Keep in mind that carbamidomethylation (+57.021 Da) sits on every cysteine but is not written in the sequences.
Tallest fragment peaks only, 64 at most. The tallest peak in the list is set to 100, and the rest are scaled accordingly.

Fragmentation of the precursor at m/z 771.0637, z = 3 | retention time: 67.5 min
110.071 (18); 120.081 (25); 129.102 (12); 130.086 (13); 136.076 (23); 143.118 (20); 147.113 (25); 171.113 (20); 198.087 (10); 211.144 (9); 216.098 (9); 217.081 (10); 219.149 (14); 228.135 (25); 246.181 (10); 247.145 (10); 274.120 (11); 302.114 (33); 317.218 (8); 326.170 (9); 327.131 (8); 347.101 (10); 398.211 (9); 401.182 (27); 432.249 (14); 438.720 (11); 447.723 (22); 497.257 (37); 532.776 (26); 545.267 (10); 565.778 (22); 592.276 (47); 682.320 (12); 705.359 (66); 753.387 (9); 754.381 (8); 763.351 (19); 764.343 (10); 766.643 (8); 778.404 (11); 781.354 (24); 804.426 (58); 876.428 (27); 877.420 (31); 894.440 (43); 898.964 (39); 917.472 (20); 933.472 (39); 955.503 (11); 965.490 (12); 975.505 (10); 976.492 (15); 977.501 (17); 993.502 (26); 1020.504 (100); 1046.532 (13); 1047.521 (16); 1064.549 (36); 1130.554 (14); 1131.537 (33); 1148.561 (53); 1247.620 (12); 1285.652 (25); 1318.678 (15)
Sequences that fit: {"VFTM[Oxidation]ANTLVAVQSEVICDAVK": "99%"}
Molecular formula: C100H167N25O33S2
Monoisotopic mass: 2310.1600 Da
Share of listed intensity explained: 68%
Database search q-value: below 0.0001
Neutral mass: 2310.169 Da
Residues the ladder does not order: V1-F2, T3-T7
Fragment annotation: 1020.504 y9; 705.359 y6; 804.426 y7; 1148.561 y10; 592.276 y5; 894.440 b8; 933.472 y8; 1064.549 b10; 1131.537 y10-NH3; 877.420 b8-NH3; 876.428 b8-H2O; 993.502 b9; 147.113 y1; 228.135 int. VQ; 120.081 imm F; 781.354 b7; 565.778 y10-H2O^2; 171.113 int. VA; 143.118 int. VA-CO; 763.351 b7-H2O; 1047.521 b10-NH3; 1318.678 y12; 219.149 a2; 1130.554 y10-H2O; 432.249 y4; 130.086 y1-NH3; 1046.532 b10-H2O; 1247.620 y11; 129.102 y1-H2O; 274.120 int. IC; 246.181 y2; 247.145 b2; 217.081 int. SE; 347.101 int. CDA; 975.505 b9-H2O; 198.087 int. NT-H2O; 216.098 int. NT; 317.218 y3

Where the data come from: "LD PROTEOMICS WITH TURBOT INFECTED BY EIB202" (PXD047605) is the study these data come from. The analysed material came from Scophthalmus maximus. Proteolytic enzyme: trypsin. MS2 spectra: HCD, acquired on Q Exactive HF.